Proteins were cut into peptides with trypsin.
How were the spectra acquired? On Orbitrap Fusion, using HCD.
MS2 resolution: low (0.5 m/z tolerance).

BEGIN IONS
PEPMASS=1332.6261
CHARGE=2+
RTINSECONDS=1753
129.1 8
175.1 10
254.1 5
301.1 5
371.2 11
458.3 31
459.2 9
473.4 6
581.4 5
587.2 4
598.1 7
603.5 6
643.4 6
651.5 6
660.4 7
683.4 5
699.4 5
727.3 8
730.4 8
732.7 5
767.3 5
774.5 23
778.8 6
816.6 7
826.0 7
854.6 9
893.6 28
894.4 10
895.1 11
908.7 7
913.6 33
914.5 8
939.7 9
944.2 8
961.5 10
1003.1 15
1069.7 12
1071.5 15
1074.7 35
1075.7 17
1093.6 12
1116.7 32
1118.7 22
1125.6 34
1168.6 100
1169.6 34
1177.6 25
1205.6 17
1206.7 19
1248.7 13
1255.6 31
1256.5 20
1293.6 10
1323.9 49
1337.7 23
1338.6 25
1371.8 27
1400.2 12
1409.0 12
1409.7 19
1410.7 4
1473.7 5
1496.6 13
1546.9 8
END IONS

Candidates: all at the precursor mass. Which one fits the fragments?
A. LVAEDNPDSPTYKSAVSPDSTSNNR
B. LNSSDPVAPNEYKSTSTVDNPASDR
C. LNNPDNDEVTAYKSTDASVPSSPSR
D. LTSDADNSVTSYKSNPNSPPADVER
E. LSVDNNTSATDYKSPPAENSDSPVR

Best fit: E
Matched b and y ions by option: 2 for A, 4 for B, 2 for C, 3 for D and 15 for E.

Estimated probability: 99%
Peak identities:
175.1: y1
371.2: y3
458.3: y4
459.2: y4 isotope
660.4: y6
683.4: y13-H2O^2+
727.3: b7-NH3
774.5: y7
908.7: y17-H2O^2+
1071.5: y10
1116.7: y21-H2O^2+
1118.7: b11
1125.6: y21^2+
1168.6: y11
1169.6: y11 isotope
1255.6: y12
1256.5: y12 isotope
1323.9: prec-H2O^2+
1409.7: b13
1410.7: b13 isotope
1496.6: b14
1546.9: y14